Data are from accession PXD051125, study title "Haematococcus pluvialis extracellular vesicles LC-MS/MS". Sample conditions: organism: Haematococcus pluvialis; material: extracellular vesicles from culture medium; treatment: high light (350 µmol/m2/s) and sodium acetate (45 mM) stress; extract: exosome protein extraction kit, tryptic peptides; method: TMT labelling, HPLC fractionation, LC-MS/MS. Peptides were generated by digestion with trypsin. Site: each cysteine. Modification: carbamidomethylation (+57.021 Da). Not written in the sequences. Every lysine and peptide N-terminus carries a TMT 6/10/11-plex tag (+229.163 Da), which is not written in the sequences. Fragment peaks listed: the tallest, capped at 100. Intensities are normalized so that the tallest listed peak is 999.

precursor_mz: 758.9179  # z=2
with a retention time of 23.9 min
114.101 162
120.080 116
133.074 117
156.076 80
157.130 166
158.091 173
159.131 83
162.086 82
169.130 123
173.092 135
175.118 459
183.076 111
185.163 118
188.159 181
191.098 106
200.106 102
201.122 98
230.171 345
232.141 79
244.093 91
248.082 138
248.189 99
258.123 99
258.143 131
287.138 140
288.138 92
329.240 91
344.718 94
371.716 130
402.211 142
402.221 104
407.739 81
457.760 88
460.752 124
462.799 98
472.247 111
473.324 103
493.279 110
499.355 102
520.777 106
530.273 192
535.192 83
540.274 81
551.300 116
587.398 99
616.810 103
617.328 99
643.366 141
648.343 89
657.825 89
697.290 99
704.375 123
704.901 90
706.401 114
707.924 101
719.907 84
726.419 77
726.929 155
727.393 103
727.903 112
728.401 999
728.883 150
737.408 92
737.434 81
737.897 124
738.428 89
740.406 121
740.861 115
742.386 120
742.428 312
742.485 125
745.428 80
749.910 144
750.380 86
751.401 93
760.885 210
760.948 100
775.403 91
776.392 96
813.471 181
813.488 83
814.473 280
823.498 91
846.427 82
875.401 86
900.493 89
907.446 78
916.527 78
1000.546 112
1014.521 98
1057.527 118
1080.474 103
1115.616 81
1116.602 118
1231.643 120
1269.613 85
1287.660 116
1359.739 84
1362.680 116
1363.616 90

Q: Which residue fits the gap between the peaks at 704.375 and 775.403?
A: The gap equals 71.028 and corresponds to alanine (A), which has a residue mass of 71.037.

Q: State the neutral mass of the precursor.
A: By the relation M = (m/z − 1.00728) × 2, M is 1515.821 Da.

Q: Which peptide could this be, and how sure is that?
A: GDAGLVASQAVSGR
Certainty: 99%
Alternative assignments: none close

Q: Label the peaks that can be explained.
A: 175.12 -> y1, 230.17 -> intact tag, 742.43 -> b6, 530.27 -> b4, 813.47 -> b7, 158.09 -> y1-NH3, 749.91 -> parent-H2O^2, 643.37 -> b5, 704.38 -> y7, 472.25 -> y5-NH3, 402.22 -> b2, 617.33 -> y6, 775.40 -> y8, 900.49 -> b8, 1115.62 -> y12, 232.14 -> y2